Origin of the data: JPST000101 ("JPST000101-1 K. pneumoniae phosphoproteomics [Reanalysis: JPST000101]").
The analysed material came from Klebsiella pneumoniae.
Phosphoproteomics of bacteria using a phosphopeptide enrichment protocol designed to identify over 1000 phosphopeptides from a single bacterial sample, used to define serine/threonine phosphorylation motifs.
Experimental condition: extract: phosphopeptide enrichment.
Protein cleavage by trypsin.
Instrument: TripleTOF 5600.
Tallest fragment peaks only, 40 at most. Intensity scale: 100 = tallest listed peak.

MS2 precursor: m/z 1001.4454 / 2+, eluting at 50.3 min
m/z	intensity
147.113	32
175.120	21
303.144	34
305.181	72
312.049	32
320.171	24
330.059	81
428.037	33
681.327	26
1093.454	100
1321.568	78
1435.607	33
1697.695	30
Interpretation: YRPETEMADLDNFDSAK [0.90]
Modified residues: none; Molecular formula: C85H128N22O32S; Monoisotopic mass: 2000.8786 Da; Precursor neutral mass: 2000.876 Da
Peak labels:
147.113	32	y1
175.120	21	?
303.144	34	b2-NH3
305.181	72	y3
312.049	32	?
320.171	24	b2
330.059	81	?
428.037	33	?
681.327	26	y6
1093.454	100	b9
1321.568	78	b11
1435.607	33	b12
1697.695	30	b14